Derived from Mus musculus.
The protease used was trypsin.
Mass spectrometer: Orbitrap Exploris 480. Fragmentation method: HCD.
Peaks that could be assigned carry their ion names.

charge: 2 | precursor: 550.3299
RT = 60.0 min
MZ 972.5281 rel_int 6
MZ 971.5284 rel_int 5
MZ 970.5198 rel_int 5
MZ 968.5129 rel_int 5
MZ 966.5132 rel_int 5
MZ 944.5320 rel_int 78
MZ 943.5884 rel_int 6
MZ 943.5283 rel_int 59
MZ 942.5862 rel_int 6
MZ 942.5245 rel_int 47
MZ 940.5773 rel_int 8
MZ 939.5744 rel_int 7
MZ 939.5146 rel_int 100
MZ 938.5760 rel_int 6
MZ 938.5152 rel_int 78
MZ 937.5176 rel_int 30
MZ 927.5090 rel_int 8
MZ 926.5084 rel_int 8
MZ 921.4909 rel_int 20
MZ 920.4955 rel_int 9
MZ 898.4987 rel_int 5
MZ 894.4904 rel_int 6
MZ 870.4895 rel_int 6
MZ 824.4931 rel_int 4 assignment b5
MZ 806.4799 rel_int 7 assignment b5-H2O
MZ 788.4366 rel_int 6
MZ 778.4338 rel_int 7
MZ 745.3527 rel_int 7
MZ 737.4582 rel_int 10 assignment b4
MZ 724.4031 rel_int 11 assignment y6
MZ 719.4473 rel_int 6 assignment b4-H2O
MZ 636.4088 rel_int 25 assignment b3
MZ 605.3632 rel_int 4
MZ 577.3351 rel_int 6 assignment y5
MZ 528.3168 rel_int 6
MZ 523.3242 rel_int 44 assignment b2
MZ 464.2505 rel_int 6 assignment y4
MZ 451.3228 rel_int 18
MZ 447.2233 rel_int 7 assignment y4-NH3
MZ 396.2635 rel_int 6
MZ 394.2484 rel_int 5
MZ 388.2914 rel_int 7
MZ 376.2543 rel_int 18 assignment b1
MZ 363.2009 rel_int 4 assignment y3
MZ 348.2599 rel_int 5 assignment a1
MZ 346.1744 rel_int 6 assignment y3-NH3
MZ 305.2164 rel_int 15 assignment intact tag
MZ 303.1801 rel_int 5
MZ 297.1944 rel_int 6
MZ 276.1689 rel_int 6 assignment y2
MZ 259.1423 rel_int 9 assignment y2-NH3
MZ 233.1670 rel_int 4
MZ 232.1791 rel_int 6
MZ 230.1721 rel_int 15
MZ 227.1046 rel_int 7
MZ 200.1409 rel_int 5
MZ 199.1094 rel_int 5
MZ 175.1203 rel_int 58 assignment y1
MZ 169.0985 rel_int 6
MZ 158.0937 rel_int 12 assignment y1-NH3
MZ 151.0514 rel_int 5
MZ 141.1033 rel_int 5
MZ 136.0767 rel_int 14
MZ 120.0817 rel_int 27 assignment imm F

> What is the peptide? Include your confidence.
  [TMTpro]-AFITSTR: 99%

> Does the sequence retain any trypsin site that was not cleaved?
Missed cleavages: none.

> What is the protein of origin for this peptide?
Syntaxin-6 (Stx6, Q9JKK1), residues 90 to 96.